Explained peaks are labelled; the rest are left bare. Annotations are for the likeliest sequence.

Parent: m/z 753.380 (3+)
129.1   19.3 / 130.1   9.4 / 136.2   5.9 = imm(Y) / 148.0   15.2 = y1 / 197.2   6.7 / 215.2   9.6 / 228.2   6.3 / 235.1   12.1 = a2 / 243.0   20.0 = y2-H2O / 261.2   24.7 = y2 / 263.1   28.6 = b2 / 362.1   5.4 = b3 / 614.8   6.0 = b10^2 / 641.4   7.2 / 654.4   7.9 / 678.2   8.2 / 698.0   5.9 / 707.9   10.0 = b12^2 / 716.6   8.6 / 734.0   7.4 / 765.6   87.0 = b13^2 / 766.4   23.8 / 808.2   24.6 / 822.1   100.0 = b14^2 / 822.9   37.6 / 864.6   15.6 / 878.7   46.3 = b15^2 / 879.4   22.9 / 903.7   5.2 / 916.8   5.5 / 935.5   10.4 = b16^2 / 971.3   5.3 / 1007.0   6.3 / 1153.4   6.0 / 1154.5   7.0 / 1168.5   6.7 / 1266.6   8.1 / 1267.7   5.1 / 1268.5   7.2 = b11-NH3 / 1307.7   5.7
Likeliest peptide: VYVKPDM(+15.99)HLEGEDLLLEIE
Estimated confidence: near certain
Next best: n/a
Elemental formula: C101H160N22O34S; Explained intensity: 57%; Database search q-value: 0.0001; Residues the ladder does not order: V1-Y2, K4-E10, G11-E12

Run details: Derived from Xenopus laevis. Sample conditions: material: egg extract; extract: biotinylated H3.3 N-terminal tail peptide pull-down, streptavidin beads. Enzyme used for proteolysis: trypsin. Instrument: Orbitrap Fusion (fragmentation by HCD). Expect fragment mass errors of up to 0.5 m/z.